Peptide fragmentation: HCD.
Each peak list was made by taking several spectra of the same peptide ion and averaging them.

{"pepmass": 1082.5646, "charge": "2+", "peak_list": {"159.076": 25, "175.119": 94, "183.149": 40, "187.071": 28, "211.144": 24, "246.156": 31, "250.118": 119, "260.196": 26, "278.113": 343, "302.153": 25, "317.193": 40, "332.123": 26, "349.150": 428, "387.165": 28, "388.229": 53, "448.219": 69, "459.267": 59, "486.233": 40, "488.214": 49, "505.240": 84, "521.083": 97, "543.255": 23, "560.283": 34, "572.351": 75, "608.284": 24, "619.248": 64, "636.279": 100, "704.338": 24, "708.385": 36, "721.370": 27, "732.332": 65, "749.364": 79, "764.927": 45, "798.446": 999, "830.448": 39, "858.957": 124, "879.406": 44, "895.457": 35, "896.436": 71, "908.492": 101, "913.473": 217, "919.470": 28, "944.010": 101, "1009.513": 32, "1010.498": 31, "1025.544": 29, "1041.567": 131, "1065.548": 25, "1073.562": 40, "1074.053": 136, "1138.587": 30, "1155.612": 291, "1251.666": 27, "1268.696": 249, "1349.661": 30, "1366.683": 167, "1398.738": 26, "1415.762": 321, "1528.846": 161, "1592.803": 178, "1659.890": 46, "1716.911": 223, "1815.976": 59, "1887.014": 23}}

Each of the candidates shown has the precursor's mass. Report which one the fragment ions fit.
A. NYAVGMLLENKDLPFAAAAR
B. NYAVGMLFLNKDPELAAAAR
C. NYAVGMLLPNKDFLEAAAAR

Option: B; peptide: NYAVGMLFLNKDPELAAAAR. Matched b and y ions: 24 for A, 33 for B and 25 for C.

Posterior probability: 99%
Peak labels: 798.446 y8; 349.150 b3; 278.113 b2; 1415.762 y13; 1155.612 y11; 1268.696 y12; 1716.911 y16; 913.473 y9; 1366.683 b12; 1528.846 y14; 1074.053 parent-NH3++; 1041.567 y10; 858.957 y16++; 250.118 a2; 908.492 y17++; 944.010 y18++; 636.279 b6; 175.119 y1; 505.240 b5; 749.364 b7; 572.351 y6; 896.436 b8; 448.219 b4; 732.332 b7-NH3; 619.248 b6-NH3; 1815.976 y17; 459.267 y5; 388.229 y4; 488.214 b5-NH3; 1659.890 y15; 764.927 y14++; 879.406 b8-NH3; 1073.562 parent-H2O++; 317.193 y3; 830.448 y15++; 708.385 y13++; 895.457 y9-H2O; 1009.513 b9; 246.156 y2; 1138.587 y11-NH3; 1349.661 b12-NH3; 1025.544 y19++; 721.370 a7; 1398.738 y13-NH3; 332.123 b3-NH3; 302.153 int(GML); 608.284 a6; 1887.014 y18